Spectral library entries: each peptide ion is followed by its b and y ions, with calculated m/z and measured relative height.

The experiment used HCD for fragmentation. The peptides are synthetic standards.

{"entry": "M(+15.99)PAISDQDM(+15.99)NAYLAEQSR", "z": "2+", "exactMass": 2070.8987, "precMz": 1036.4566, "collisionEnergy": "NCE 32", "peak_list": [[1827.818,4.0,"y(16)"],[1756.781,17.0,"y(15)"],[1643.697,56.0,"y(14)"],[1556.665,17.0,"y(13)"],[1441.638,16.0,"y(12)"],[1369.540,2.0,"b(12)"],[1313.579,21.0,"y(11)"],[1206.477,2.0,"b(11)"],[1198.552,21.0,"y(10)"],[1051.517,29.0,"y(9)"],[1021.396,2.0,"b(9)"],[962.939,9.0,"y(17)++"],[937.474,33.0,"y(8)"],[914.413,1.0,"y(16)++"],[878.894,2.0,"y(15)++"],[874.361,5.0,"b(8)"],[866.437,58.0,"y(7)"],[822.352,1.0,"y(14)++"],[759.334,3.0,"b(7)"],[703.373,63.0,"y(6)"],[631.276,7.0,"b(6)"],[590.289,82.0,"y(5)"],[519.252,45.0,"y(4)"],[516.249,9.0,"b(5)"],[429.217,38.0,"b(4)"],[390.210,37.0,"y(3)"],[316.133,86.0,"b(3)"],[262.151,19.0,"y(2)"],[245.095,100.0,"b(2)"],[175.119,12.0,"y(1)"]]}

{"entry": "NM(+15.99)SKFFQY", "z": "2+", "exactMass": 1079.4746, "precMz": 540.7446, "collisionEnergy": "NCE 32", "peak_list": [[899.408,7.0,"b(7)"],[819.404,30.0,"y(6)"],[771.349,18.0,"b(6)"],[732.372,6.0,"y(5)"],[624.281,21.0,"b(5)"],[604.277,4.0,"y(4)"],[477.213,9.0,"b(4)"],[457.208,5.0,"y(3)"],[386.178,2.0,"b(6)++"],[349.118,7.0,"b(3)"],[310.140,13.0,"y(2)"],[262.086,55.0,"b(2)"],[182.081,100.0,"y(1)"]]}

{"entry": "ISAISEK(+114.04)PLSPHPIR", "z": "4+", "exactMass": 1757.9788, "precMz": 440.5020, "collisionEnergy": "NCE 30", "peak_list": [[916.536,100.0,"y(8)"],[819.484,16.0,"y(7)"],[744.420,9.0,"y(12)++"],[706.399,68.0,"y(6)"],[687.872,78.0,"b(12)++"],[644.362,8.0,"y(10)++"],[619.367,74.0,"y(5)"],[579.841,52.0,"y(9)++"],[549.306,6.0,"y(14)+++"],[496.616,21.0,"y(12)+++"],[458.917,25.0,"b(12)+++"],[458.772,81.0,"y(8)++"],[422.232,12.0,"b(7)++"],[410.245,12.0,"y(7)++"],[386.896,8.0,"y(9)+++"],[385.256,68.0,"y(3)"],[353.703,23.0,"y(6)++"],[310.187,23.0,"y(5)++"],[306.184,9.0,"y(8)+++"],[272.160,21.0,"b(3)"],[261.661,17.0,"y(4)++"],[201.123,43.0,"b(2)"],[175.119,24.0,"y(1)"]]}

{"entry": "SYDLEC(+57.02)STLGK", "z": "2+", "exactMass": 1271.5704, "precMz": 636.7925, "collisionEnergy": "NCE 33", "peak_list": [[1022.482,100.0,"y(9)"],[907.455,41.0,"y(8)"],[794.371,63.0,"y(7)"],[665.329,54.0,"y(6)"],[608.256,3.0,"b(5)"],[505.298,19.0,"y(5)"],[479.214,2.0,"b(4)"],[418.266,17.0,"y(4)"],[366.130,82.0,"b(3)"],[317.218,21.0,"y(3)"],[251.103,49.0,"b(2)"],[204.134,32.0,"y(2)"],[147.113,6.0,"y(1)"]]}